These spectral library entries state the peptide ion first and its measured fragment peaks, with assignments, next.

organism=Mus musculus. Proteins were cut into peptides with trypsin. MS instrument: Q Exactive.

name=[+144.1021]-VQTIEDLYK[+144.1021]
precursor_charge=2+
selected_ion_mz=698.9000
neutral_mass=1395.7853
#ProductMz	norm. int.	Annotation
110.071	0.071
120.081	0.071
136.076	0.223	immonium Y
145.108	0.600	cleaved tag
145.114	0.082
158.092	0.066
175.119	0.246
185.092	0.073
187.144	0.049	internal-TI-CO
201.123	0.038
212.103	0.046	internal-QT-H2O
215.139	0.053	internal-TI
216.182	0.139	a1
228.134	0.038
228.183	0.055
230.113	0.050	internal-QT
230.198	0.077
232.140	0.147
244.177	0.215	b1
245.077	0.042	internal-ED
246.156	0.053
258.193	0.080
260.136	0.040
273.168	0.048
274.152	0.109
280.165	0.073
291.215	0.727	y1
298.176	0.110
345.225	0.062
358.160	0.099	internal-IED
372.236	0.162	b2
373.219	0.081
411.260	0.042
429.258	0.069
454.278	0.549	y2
455.274	0.326	b3-H2O
459.207	0.049	internal-TIED
473.284	0.168	b3
480.294	0.049
486.304	0.068
508.291	0.042
567.362	0.479	y3
569.257	0.054
586.370	0.066	b4
623.316	0.275
682.391	0.207	y4
715.411	0.061	b5
755.442	0.076
756.430	0.062
773.452	1.000
793.423	0.071	y5-H2O
797.377	0.041
811.432	0.205	y5
830.438	0.212	b6
888.481	0.040
910.467	0.042
924.516	0.145	y6
1025.564	0.113	y7
1135.606	0.037	y8-H2O
1136.597	0.089	y8-NH3
1138.573	0.112
1153.621	0.090	y8
1251.656	0.145
1252.678	0.199
$$$$
How sure: 99%

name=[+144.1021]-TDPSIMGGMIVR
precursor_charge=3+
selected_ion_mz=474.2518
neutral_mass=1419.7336
#ProductMz	norm. int.	Annotation
104.053	0.275	immonium M
110.071	0.035
120.081	0.074
136.076	0.027
142.098	0.031
145.109	0.065	cleaved tag
158.092	0.049	y1-NH3
161.074	0.023	internal-MG-CO
163.118	0.022
169.134	0.134
175.119	0.312	y1
185.165	0.041	internal-IV-CO
189.069	0.045	internal-MG
197.129	0.045
199.108	0.026
213.160	0.034	internal-IV
217.137	0.041
218.096	0.022
218.162	0.040	a1
227.103	0.022
246.091	0.177	internal-MGG
246.156	0.088	b1
250.135	0.046
257.161	0.102	y2-NH3
264.133	0.024
272.646	0.040
274.187	0.094	y2
289.197	0.022
291.215	0.178
301.133	0.054
302.153	0.028	internal-IMG
331.180	0.065
343.173	0.029	b2-H2O
349.136	0.030
359.175	0.120	internal-IMGG
361.184	0.854	b2
369.167	0.029
370.244	0.039	y3-NH3
377.131	0.043	internal-MGGM
378.247	0.070
387.271	0.148	y3
390.284	0.032
458.239	0.049	b3
479.295	0.131
491.331	0.028
515.258	0.035
517.274	0.099	a4
518.313	0.057	y4
525.255	0.029
527.258	0.513	b4-H2O
543.265	0.033
545.269	0.520	b4
575.333	0.205	y5
578.363	0.043
605.376	0.028
612.347	0.038
615.328	0.030	y6-NH3
630.359	0.127	a5
632.355	1.000	y6
640.343	0.133	b5-H2O
658.353	0.141	b5
752.443	0.057
763.395	0.422	y7
876.481	0.022	y8
$$$$
How sure: 99%

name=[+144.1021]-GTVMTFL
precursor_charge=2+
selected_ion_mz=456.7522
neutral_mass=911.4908
#ProductMz	norm. int.	Annotation
104.053	0.047	immonium M
120.081	1.000	immonium F
132.102	0.168	y1
136.076	0.016
145.108	0.038	cleaved tag
146.060	0.023
154.047	0.016
158.092	0.023
174.055	0.017
174.135	0.015	a1
175.119	0.034
185.071	0.062
202.130	0.051	b1
213.066	0.054
215.085	0.024
215.114	0.021
218.161	0.012
221.128	0.092	internal-TF-CO
222.123	0.021
232.140	0.021
233.165	0.022
246.157	0.022
249.123	0.013	internal-TF
259.152	0.027
275.183	0.068	a2
276.150	0.024
279.170	0.075	y2
285.168	0.035	b2-H2O
291.215	0.080
294.668	0.012
303.178	0.346	b2
330.226	0.047
356.241	0.038
358.221	0.163
362.182	0.020
368.202	0.015
372.235	0.014
374.252	0.255	a3
379.209	0.046
384.236	0.085	b3-H2O
389.234	0.017
401.245	0.018
402.246	0.728	b3
404.299	0.071
486.280	0.011
492.293	0.025
505.293	0.105	a4
514.274	0.111
517.384	0.021
529.347	0.017
533.288	0.263	b4
549.314	0.038
552.297	0.014
590.307	0.049
598.315	0.024
599.365	0.012
606.340	0.018	a5
615.323	0.014
616.325	0.385	b5-H2O
628.312	0.011
629.320	0.015
634.335	0.042	b5
667.325	0.094
722.380	0.013
$$$$
How sure: 99%

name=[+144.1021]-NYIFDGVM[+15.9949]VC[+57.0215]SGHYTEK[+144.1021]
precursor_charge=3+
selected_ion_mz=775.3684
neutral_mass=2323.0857
#ProductMz	norm. int.	Annotation
110.071	0.684	immonium H
120.081	0.239	immonium F
133.043	0.229	immonium C(cam)
136.076	0.515	immonium Y
145.108	0.719	cleaved tag
155.082	0.208
158.092	0.202
175.119	0.917
216.146	0.229
226.119	0.159
250.118	0.301
258.193	0.224
259.153	0.574	b1
262.151	0.204
263.102	0.214	internal-FD
268.165	0.234
278.114	0.204
288.203	0.158
291.214	1.000	y1
320.124	0.222	internal-FDG
388.269	0.160
391.197	0.193
394.222	0.276	a2
398.690	0.156
402.248	0.144	y2-H2O
420.258	0.356	y2
422.215	0.847	b2
430.242	0.391
485.321	0.265
494.238	0.176
507.304	0.289	a3
513.288	0.203
521.305	0.853	y3
535.299	0.842	b3
536.295	0.144
551.278	0.263
603.310	0.150
664.362	0.152	b4-H2O
682.367	0.327	b4
684.369	0.908	y4
710.872	0.200
721.365	0.158
757.437	0.255
758.422	0.266
796.378	0.188
797.393	0.487	b5
821.433	0.212	y5
835.412	0.191
847.464	0.167
848.469	0.207
854.418	0.680	b6
878.451	0.324	y6
924.425	0.198
925.504	0.193
953.486	0.422	b7
965.482	0.327	y7
1036.528	0.144	b8-CH4SO
1125.508	0.360	y8
1220.631	0.182
1224.590	0.138	y9
1277.631	0.180
1307.610	0.194	y10-CH4SO
1333.715	0.151
1404.742	0.296
$$$$
How sure: 99%